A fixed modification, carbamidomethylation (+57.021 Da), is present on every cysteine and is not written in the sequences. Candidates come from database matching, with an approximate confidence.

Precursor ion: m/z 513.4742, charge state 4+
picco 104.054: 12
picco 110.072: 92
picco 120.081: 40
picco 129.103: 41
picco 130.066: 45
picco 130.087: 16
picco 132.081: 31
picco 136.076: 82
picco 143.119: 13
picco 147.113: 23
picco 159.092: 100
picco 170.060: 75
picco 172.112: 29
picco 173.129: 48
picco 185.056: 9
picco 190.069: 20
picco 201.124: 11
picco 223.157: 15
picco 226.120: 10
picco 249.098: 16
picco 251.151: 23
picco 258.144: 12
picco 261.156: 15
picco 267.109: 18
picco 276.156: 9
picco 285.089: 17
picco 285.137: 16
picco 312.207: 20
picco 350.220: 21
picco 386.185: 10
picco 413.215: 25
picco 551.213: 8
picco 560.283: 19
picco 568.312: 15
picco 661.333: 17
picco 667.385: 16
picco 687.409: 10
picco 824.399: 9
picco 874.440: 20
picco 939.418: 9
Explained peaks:
M immonium	104.054
H immonium	110.072
F immonium	120.081
y1-H2O	129.103
y2-NH3(2+)	130.066
y1-NH3	130.087
Y immonium	136.076
y1	147.113
W immonium	159.092
int. HL-CO	223.157
int. HE-H2O	249.098
int. HL	251.151
y2-H2O	258.144
int. HE	267.109
y2	276.156
int. FH	285.137
int. TFH	386.185
y3	413.215
y4	560.283
y5	661.333
y6	824.399
y7	939.418
Putative IDs:
- WDDMQHLWDYTFHEK, probability 0.99
Molecular formula: C95H123N23O27S; Monoisotopic mass: 2049.8679 Da; Intensity explained: 63%; Backbone bonds with an ion: 7 of 14; Species: Neurospora crassa; Measured neutral mass: 2049.868 Da; Order not fixed by the main ion series: W1-W8

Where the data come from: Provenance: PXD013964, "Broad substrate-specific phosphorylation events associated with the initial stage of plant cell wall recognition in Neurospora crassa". Material from Neurospora crassa was analysed. The sample: strain: FGSC 2489; genotype: wild type; medium: Vogel's salts, pre-grown on 2% sucrose; treatment: cellobiose; dose: 0.5%; time: 2 minute. Proteins were digested with trypsin. Note that the instrument was Q Exactive.